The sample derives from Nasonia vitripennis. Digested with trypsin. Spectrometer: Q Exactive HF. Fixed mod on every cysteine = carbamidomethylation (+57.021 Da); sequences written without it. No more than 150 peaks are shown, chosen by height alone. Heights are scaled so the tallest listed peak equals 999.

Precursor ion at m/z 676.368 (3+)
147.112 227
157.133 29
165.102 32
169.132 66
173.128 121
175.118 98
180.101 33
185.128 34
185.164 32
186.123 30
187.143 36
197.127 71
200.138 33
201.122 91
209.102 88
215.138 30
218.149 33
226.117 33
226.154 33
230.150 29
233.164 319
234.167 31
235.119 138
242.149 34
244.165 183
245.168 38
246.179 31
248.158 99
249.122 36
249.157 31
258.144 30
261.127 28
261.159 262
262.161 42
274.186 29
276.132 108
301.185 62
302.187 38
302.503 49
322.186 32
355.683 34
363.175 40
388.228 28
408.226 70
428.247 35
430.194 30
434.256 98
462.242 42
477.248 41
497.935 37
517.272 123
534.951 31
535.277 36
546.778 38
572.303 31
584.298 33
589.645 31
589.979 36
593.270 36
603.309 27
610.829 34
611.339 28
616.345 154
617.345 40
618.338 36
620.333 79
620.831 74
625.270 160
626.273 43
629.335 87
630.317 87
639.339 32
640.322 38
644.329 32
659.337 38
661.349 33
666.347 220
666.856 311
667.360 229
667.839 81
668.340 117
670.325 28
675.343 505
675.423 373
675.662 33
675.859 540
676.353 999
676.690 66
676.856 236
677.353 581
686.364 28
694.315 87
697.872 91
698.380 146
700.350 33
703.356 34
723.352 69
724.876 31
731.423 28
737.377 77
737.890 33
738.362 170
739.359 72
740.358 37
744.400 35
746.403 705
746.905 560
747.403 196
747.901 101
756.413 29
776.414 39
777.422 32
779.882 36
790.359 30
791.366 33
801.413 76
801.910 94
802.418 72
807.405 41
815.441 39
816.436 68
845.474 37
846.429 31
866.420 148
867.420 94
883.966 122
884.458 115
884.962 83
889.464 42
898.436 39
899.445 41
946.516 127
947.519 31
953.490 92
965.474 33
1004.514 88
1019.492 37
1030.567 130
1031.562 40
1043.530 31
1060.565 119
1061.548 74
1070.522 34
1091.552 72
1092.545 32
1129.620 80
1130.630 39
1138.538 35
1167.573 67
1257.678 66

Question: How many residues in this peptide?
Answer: The peptide is 18 residues long.

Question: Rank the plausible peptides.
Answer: LFFQPHQVGQTKVEAAAR
ID confidence: near certain

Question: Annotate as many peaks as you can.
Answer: 175.118 is y1, 388.228 is y4, 517.272 is y5, 616.345 is y6, 845.474 is y8, 1030.567 is y10, 1129.620 is y11, 1257.678 is y12, 629.335 is y12^2+, 697.872 is y13^2+, 746.403 is y14^2+, 883.966 is y16^2+, 589.645 is y16^3+, 261.159 is b2, 408.226 is b3, 898.436 is b7, 620.333 is y12-H2O^2+, 737.890 is y14-NH3^2+, 801.413 is y15-H2O^2+, 801.910 is y15-NH3^2+, 233.164 is a2, 363.175 is QPH internal, 428.247 is KVEA internal, 462.242 is PHQV internal, 234.167 is a2 isotope, 262.161 is b2 isotope, 589.979 is y16^3+ isotope, 617.345 is y6 isotope, 620.831 is y12-H2O^2+ isotope, 698.380 is y13^2+ isotope, 746.905 is y14^2+ isotope, 747.403 is y14^2+ 2nd isotope, 747.901 is y14^2+ 3rd isotope, 802.418 is y15-NH3^2+ isotope, 899.445 is b7 isotope, 1031.562 is y10 isotope, 1130.630 is y11 isotope